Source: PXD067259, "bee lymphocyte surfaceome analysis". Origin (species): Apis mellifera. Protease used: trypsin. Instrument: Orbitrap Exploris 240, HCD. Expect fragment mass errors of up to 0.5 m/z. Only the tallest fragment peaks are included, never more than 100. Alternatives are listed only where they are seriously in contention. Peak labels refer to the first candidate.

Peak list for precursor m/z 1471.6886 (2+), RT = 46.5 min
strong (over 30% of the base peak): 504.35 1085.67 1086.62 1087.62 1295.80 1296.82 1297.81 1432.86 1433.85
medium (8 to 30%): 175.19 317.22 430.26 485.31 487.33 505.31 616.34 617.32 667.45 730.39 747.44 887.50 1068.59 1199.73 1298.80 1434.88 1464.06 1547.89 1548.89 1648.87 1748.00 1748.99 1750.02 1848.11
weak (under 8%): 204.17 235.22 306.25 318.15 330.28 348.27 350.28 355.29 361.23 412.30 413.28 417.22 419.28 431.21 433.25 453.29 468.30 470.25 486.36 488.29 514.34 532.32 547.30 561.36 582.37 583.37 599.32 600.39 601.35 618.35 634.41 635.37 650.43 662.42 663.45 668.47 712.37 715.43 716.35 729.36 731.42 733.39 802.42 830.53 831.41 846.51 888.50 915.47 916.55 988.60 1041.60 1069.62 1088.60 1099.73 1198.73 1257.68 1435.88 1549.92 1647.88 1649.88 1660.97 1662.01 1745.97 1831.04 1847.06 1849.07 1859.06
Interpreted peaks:
- y1, 175.19
- y2, 306.25
- y4, 504.35
- y5, 667.45
- y6, 830.53
- y7, 887.50
- y8, 988.60
- y9, 1085.67
- y10, 1198.73
- y11, 1295.80
- y12, 1432.86
- y13, 1547.89
- y14, 1660.97
- y15, 1748.00
- y16, 1847.06
- b4, 430.26
- b5, 561.36
- b6, 618.35
- b7, 747.44
- b8, 846.51
- b15, 1647.88
- y4-NH3, 487.33
- y5-NH3, 650.43
- b4-H2O, 412.30
- b4-NH3, 413.28
- b7-H2O, 729.36
- b7-NH3, 730.39
- b9-H2O, 915.47
- a10 or y9-NH3, 1068.59
- y4-NH3 M+1, 488.29
- y4 M+1, 505.31
- y5 M+1, 668.47
- b7-NH3 M+1, 731.42
- y6 M+1, 831.41
- y7 M+1, 888.50
- y13 M+1, 1548.89
- b15 M+1, 1648.87
Ranking:
1) LSNDMGEVSYVSLDHPIPTGYYPTMR - 0.99
Calculated monoisotopic mass: 2941.3626 Da; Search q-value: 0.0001; From protein: Hexamerin 70b (Hex70b, Q6J4Q1); Location: 274-299; Organism: Apis mellifera